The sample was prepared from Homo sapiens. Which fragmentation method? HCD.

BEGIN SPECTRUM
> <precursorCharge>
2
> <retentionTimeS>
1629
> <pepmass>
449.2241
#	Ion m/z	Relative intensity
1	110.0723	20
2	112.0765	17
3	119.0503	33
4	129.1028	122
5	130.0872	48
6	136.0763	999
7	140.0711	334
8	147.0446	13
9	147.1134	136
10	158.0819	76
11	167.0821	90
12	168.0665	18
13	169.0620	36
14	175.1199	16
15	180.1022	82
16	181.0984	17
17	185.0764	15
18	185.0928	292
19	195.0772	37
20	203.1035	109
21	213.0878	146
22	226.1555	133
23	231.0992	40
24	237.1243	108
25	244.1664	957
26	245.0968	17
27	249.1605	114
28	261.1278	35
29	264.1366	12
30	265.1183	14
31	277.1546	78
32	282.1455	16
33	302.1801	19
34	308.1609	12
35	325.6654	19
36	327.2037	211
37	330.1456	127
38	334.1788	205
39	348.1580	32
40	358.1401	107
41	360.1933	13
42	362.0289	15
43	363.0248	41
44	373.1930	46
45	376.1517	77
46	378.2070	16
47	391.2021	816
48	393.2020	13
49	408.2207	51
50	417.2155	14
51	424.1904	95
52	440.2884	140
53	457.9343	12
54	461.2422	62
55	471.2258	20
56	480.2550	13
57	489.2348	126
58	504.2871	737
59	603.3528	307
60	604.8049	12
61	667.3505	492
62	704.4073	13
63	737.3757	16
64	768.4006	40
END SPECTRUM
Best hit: ETYLM[+15.9949]PK
P(correct): 0.99
Could also be: nothing close
Precursor mass error: +2.6 ppm
Ion assignments: 129.1028 (y1-H2O) | 130.0872 (y1-NH3) | 136.0763 (Imm-Y) | 147.1134 (y1) | 203.1035 (a2) | 213.0878 (b2-H2O) | 226.1555 (y2-H2O) | 231.0992 (b2) | 237.1243 (TY-CO internal) | 244.1664 (y2) | 245.0968 (M[+15.9949]P internal) | 249.1605 (YL-CO internal) | 261.1278 (LM[+15.9949] internal) | 265.1183 (TY internal) | 277.1546 (YL internal) | 302.1801 (y5-CH4SO(2+)) | 325.6654 (y5-NH3(2+)) | 327.2037 (y3-CH4SO) | 334.1788 (y5(2+)) | 373.1930 (y3-H2O) | 376.1517 (b3-H2O) | 391.2021 (y3) | 424.1904 (YLM[+15.9949] internal) | 440.2884 (y4-CH4SO) | 489.2348 (b4-H2O) | 504.2871 (y4) | 603.3528 (y5-CH4SO) | 667.3505 (y5) | 768.4006 (y6)